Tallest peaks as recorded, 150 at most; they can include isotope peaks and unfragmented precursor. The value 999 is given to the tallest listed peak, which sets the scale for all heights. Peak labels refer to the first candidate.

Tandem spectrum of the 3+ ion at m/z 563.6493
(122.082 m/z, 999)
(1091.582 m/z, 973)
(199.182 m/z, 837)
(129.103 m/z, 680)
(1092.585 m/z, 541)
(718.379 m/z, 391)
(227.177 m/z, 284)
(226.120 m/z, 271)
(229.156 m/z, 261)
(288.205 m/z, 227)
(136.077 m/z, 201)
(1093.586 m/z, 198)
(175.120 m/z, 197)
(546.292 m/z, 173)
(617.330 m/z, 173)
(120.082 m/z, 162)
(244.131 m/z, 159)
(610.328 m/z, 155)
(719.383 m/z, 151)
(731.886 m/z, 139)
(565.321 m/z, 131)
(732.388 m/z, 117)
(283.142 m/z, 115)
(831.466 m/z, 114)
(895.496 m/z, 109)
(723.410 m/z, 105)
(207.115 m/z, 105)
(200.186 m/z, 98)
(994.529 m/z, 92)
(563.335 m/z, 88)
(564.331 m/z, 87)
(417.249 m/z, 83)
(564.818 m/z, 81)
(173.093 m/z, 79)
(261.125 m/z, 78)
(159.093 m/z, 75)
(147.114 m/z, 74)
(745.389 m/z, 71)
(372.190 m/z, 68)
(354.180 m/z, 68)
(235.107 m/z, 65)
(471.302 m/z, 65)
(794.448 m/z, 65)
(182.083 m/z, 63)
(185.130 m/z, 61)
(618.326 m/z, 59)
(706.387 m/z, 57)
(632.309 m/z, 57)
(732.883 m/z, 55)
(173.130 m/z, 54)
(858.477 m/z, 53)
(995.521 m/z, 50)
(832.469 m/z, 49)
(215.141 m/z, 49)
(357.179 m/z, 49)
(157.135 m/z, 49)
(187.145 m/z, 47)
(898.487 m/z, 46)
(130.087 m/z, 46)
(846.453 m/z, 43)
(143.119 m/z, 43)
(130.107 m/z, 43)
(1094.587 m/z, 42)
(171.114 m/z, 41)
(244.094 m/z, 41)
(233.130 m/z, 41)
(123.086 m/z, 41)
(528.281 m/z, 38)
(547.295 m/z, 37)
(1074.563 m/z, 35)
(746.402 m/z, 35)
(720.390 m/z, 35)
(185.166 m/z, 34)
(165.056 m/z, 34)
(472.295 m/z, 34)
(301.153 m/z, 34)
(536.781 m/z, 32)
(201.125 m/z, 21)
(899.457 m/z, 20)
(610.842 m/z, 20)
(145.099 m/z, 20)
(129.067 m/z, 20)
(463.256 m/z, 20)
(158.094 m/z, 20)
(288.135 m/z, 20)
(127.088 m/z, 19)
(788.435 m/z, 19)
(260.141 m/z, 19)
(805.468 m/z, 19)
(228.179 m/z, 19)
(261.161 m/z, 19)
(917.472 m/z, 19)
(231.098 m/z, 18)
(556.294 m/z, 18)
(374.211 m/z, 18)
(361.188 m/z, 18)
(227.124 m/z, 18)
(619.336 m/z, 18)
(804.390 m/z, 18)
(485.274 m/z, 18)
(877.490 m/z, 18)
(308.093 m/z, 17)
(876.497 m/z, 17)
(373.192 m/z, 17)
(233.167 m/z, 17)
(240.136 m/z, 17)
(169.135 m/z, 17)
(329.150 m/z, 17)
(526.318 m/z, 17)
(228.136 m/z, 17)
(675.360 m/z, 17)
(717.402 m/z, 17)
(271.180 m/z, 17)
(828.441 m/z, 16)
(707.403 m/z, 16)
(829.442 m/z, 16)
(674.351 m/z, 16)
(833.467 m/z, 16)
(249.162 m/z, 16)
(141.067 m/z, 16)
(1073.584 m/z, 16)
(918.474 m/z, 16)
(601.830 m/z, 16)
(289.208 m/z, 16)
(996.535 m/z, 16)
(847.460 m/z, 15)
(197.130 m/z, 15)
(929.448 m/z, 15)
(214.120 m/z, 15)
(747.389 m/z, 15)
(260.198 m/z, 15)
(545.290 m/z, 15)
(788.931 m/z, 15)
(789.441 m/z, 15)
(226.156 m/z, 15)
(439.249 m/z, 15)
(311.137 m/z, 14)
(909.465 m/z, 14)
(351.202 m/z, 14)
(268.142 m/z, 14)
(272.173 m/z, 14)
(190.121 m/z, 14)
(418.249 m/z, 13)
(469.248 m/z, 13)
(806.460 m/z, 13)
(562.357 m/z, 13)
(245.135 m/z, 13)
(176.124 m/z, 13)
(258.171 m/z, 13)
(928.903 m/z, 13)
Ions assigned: 175.120 [y1], 288.205 [y2], 417.249 [y3], 546.292 [y4], 617.330 [y5], 718.379 [y6], 831.466 [y7], 994.529 [y8], 1091.582 [y9], 731.886 [y13(2+)], 788.435 [y14(2+)], 227.177 [b2], 858.477 [b8], 158.094 [y1-NH3], 271.180 [y2-NH3], 528.281 [y4-H2O], 1074.563 [y9-NH3], 601.830 [y10-NH3(2+)], 199.182 [a2], 129.067 [AG internal], 145.099 [TA-CO internal], 157.135 [LA-CO internal], 173.093 [TA internal], 185.130 [LA internal], 187.145 [IT-CO internal], 197.130 [IT-H2O internal], 215.141 [IT internal], 226.156 [KP internal], 233.130 [PY-CO internal], 244.094 [AGD internal], 244.131 [DK internal], 261.125 [PY internal], 301.153 [GDK internal], 357.179 [LAGD internal], 372.190 [AGDK internal], 374.211 [PYI internal], 136.077 [imm Y], 176.124 [y1 iso1], 200.186 [a2 iso1], 228.179 [b2 iso1], 245.135 [DK internal iso1], 289.208 [y2 iso1], 373.192 [AGDK internal iso1], 418.249 [y3 iso1], 547.295 [y4 iso1], 719.383 [y6 iso1], 720.390 [y6 iso2], 732.388 [y13(2+) iso1], 788.931 [y14(2+) iso1], 832.469 [y7 iso1], 833.467 [y7 iso2], 1092.585 [y9 iso1], 1093.586 [y9 iso2], 1094.587 [y9 iso3]
Candidate sequences:
* ILAGDKPYITAEELR: 99%
Mods: none; Molecular formula: C76H125N19O24; Calculated mass: 1687.9145 Da; Intensity explained: 53%; Cleavages seen: 11 of 14; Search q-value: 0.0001; Observed mass: 1687.926 Da

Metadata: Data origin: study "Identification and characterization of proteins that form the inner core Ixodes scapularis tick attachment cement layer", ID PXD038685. Organisms in this study: Ixodes scapularis and Oryctolagus cuniculus. The study identifies proteins forming the inner core layer of Ixodes scapularis attachment cement, aiming to find targets whose disruption would prevent tick feeding. Cement was isolated by laser-capture microdissection from cryosections of rabbit skin biopsies at sites where adult female ticks had been attached for 6 h or 24 h, and proteins were identified by LC-MS/MS, with unfed tick mouthparts used for comparison. Laser-captured cement from skin cryosections extracted in urea buffer, reduced (TCEP), alkylated (iodoacetamide), trypsin-digested in solution; nanoflow reversed-phase C18 LC-MS/MS on Easy NanoLC II with Q Exactive, searched against tick and rabbit proteins. Sample details: extract: urea protein extract, trypsin digest. Enzymatic digestion was performed using trypsin. Recorded on Q Exactive HF.